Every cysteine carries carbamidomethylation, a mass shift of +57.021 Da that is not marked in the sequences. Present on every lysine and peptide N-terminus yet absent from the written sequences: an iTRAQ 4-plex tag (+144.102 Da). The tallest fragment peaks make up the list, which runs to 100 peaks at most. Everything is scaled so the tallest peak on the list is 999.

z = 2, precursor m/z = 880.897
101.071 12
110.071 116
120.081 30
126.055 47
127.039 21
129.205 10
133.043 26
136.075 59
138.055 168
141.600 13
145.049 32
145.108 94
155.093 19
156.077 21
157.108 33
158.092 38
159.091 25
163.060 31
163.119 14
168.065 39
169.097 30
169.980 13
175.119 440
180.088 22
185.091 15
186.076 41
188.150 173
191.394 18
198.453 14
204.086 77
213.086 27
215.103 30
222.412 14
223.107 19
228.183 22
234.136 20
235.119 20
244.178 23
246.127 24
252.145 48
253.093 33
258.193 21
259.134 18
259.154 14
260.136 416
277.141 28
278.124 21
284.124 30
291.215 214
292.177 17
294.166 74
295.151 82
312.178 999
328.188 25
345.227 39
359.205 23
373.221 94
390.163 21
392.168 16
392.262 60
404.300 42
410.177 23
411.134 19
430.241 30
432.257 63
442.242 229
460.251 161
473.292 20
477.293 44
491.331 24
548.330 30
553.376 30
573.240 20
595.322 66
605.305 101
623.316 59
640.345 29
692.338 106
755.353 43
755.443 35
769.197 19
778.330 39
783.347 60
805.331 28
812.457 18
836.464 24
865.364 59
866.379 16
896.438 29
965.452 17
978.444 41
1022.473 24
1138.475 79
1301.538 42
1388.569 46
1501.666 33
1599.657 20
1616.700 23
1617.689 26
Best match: DLSYCLSGMYDHR
P(correct): 0.99
Mods: only the fixed ones
Calculated mass: 1759.7780 Da
Intensity explained: 63%
Source protein: Heterogeneous nuclear ribonucleoprotein F (Hnrnpf, Q9Z2X1)
Taxon: Mus musculus
Measured neutral mass: 1759.779 Da
Order not shown by the fragments: G8-D11
Interpreted peaks: y1+ 175.12, y2+ 312.18, y6+ 778.33, y7+ 865.36, y8+ 978.44, y9+ 1138.48, y10+ 1301.54, y11+ 1388.57, y12+ 1501.67, b1+ 260.14, b2+ 373.22, b3+ 460.25, b4+ 623.32, b5+ 783.35, b6+ 896.44, y1-H2O+ 157.11, y1-NH3+ 158.09, y2-H2O+ 294.17, y2-NH3+ 295.15, y3-NH3+ 410.18, y4-NH3+ 573.24, b3-H2O+ 442.24, b4-H2O+ 605.31, b7-H2O+ 965.45, b8-H2O+ 1022.47, a2+ 345.23, a3+ 432.26, a4+ 595.32, a5+ 755.35, int. DH 253.09, int. SYC 411.13, imm. H 110.07, imm. C(cam) 133.04, imm. Y 136.08, tag ion 145.11

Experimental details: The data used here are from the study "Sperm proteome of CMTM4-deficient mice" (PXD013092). Sample from Mus musculus. Sample conditions: material: sperm; itraq mix: Cmtm4 knockout and wild type. Peptides were produced with trypsin as the protease. MS/MS acquired on Q Exactive.